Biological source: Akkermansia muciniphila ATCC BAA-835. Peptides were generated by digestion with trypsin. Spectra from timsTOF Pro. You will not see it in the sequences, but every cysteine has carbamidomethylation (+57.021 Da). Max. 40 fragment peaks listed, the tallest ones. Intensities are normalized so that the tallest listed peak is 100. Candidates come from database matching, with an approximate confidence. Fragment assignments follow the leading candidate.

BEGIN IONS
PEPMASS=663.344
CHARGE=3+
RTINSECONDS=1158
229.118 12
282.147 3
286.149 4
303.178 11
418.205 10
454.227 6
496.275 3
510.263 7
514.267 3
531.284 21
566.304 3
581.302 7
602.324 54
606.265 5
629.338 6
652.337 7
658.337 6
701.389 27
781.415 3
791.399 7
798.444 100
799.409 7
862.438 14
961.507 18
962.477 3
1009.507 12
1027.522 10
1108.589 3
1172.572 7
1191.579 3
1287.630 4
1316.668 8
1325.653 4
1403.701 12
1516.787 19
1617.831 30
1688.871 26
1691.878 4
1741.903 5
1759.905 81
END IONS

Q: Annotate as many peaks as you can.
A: y2 303.178 | y3 418.205 | y4 531.284 | y5 602.324 | y6 701.389 | y7 798.444 | y8 961.507 | y11 1316.668 | y12 1403.701 | y13 1516.787 | y14 1617.831 | y15 1688.871 | y16 1759.905 | b2 229.118 | b10 1027.522 | b10²⁺ 514.267 | b12 1287.630 | y2-NH3 286.149 | y7-NH3 781.415 | y10-H2O²⁺ 581.302 | y16-H2O 1741.903 | b3-H2O 282.147 | b5-H2O 454.227 | b8-H2O 791.399 | b9-H2O 862.438 | b10-H2O 1009.507 | b11-H2O 1172.572 | internal PVALD 496.275

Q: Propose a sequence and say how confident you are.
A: EVAATISHAFYPVALDQR
Confidence in the match: secure, 99%
Competing matches: nothing close

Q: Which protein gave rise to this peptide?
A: DEAD/DEAH box helicase domain protein (Amuc_2025, B2UP64), residues 208 to 225.